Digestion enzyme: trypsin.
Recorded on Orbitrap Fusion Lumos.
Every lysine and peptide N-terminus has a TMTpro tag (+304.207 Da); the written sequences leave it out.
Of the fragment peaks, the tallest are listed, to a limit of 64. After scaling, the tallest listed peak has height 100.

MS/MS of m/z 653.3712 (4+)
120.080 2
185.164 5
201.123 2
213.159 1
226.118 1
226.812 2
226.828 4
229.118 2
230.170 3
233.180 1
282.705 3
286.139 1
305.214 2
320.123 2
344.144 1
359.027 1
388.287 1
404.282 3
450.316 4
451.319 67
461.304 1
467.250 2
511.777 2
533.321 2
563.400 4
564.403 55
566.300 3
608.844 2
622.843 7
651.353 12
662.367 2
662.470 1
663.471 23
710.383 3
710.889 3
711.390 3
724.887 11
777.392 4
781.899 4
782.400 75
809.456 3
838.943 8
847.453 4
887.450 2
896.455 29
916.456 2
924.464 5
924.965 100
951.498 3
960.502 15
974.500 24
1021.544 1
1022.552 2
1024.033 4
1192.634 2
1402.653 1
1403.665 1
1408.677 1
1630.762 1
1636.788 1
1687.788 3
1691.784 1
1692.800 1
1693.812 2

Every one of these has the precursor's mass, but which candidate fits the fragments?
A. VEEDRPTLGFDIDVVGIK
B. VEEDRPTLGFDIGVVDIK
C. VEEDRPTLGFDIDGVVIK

The answer is C, VEEDRPTLGFDIDGVVIK. Matched b and y ions stand at 16 for A, 15 for B and 19 for C.

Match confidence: very strong, 99%
Annotation:
immonium F 120.08
internal VI-CO 185.16
internal DI-CO 201.12
internal VI 213.16
internal DI 229.12
y2²⁺ 282.71
internal IDG 286.14
tag ion 305.21
internal GFD 320.12
internal DID 344.14
b1 404.28
y1 451.32
b5²⁺ 467.25
b2 533.32
y2 564.40
b7²⁺ 566.30
b8²⁺ 622.84
b9²⁺ 651.35
b3 662.37
y3 663.47
b10²⁺ 724.89
b4 777.39
b11²⁺ 782.40
b12²⁺ 838.94
b13-H2O²⁺ 887.45
b13²⁺ 896.46
b14²⁺ 924.97
b15²⁺ 974.50
b16²⁺ 1024.03